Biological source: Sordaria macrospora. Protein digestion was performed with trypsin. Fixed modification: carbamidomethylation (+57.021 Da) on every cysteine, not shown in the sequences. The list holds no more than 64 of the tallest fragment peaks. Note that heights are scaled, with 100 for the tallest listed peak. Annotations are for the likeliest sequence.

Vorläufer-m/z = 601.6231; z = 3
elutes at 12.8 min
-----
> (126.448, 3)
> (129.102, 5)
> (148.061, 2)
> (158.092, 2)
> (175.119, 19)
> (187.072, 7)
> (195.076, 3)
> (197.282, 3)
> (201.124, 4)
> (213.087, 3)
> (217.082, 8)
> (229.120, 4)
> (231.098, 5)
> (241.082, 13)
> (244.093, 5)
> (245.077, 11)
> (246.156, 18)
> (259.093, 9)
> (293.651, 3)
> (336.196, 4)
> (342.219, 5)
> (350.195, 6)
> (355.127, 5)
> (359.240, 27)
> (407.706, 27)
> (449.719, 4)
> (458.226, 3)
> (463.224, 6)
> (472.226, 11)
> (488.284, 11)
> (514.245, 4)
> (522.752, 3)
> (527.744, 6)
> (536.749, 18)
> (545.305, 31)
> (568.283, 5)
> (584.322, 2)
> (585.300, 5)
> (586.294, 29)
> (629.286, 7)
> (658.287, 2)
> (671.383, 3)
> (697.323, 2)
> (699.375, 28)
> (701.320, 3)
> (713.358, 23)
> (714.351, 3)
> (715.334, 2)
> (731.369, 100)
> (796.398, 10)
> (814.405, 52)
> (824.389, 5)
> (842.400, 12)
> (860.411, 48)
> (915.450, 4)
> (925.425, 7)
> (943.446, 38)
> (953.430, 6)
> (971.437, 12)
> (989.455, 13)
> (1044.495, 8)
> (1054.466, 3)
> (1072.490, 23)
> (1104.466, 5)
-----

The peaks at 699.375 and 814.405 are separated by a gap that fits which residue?
Difference 115.030, in line with aspartate (D) (residue mass 115.027).

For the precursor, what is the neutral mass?
1801.847 Da [(m/z − 1.00728) × 3].

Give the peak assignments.
- 175.119: y1
- 246.156: y2
- 359.240: y3
- 488.284: y4
- 545.305: y5
- 731.369: y7
- 860.411: y8
- 989.455: y9
- 586.294: b5
- 293.651: b5²⁺
- 699.375: b6
- 350.195: b6²⁺
- 814.405: b7
- 407.706: b7²⁺
- 943.446: b8
- 472.226: b8²⁺
- 1072.490: b9
- 536.749: b9²⁺
- 658.287: b12²⁺
- 158.092: y1-NH3
- 585.300: y6-NH3
- 713.358: y7-H2O
- 842.400: y8-H2O
- 971.437: y9-H2O
- 568.283: b5-H2O
- 796.398: b7-H2O
- 463.224: b8-H2O²⁺
- 527.744: b9-H2O²⁺
- 671.383: a6
- 915.450: a8
- 1044.495: a9
- 187.072: int. EG
- 201.124: int. DL-CO
- 217.082: int. ED-CO
- 229.120: int. DL
- 231.098: int. EE-CO
- 241.082: int. EE-H2O
- 244.093: int. EGG
- 245.077: int. ED
- 259.093: int. EE

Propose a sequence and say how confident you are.
GKREDLDEEEGGELAR
P(correct): 99%
Alternative assignments: none in contention

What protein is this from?
HIT domain-containing protein (SMACR_01091, A0A8S8ZLZ9), residues 186 to 201.

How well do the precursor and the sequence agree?
m/z (calc) = 601.6220; error = +1.8 ppm.